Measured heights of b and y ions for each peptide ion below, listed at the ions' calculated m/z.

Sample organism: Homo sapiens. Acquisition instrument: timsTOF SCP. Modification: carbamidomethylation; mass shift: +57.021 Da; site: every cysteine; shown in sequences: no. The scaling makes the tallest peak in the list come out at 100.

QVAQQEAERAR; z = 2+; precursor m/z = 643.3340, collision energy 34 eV
731.379;100 y6,
684.331;88 b6,
402.257;86 y3,
299.171;72 b3,
1058.534;70 y9,
884.411;67 b8,
531.300;64 y4,
602.337;54 y5,
987.497;53 y8,
1040.512;45 b9,
555.289;44 b5,
859.438;33 y7

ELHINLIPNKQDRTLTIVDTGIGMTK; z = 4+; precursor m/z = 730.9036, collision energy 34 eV
436.222;100 y4,
822.403;77 y8,
606.328;74 y6,
607.320;70 b5,
720.404;68 b6,
360.706;66 b6++,
1044.560;63 y19++,
707.376;61 y7,
411.705;59 y8++,
354.191;58 y7++,
417.248;58 b7++,
1000.568;51 b17++,
833.488;49 b7,
650.872;47 b11++,
893.502;47 b15++,
708.386;47 b12++,
248.160;44 y2,
493.277;44 b4,
996.033;44 y18++,
874.964;43 y16++,
1044.584;43 b9,
939.012;39 y17++,
461.239;38 y9++,
549.307;37 y5,
379.201;35 y3,
380.193;35 b3,
944.026;35 b16++,
568.305;33 y11++,
1158.140;29 b20++,
921.471;24 y9

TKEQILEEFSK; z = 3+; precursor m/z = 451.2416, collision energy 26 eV
639.298;100 y5,
359.193;74 b3,
752.383;64 y6,
600.335;63 b5,
487.251;62 b4,
713.419;57 b6,
510.256;52 y4,
381.213;49 y3,
865.467;47 y7,
497.266;41 y8++

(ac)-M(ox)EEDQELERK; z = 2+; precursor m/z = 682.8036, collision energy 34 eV
1046.511;100 y8,
432.257;93 y3,
691.224;92 b5,
545.341;91 y4,
674.383;91 y5,
1175.554;83 y9,
303.214;80 y2,
448.138;69 b3,
802.442;62 y6,
820.267;51 b6,
917.469;51 y7,
319.096;48 b2,
563.165;43 b4,
1218.494;36 b9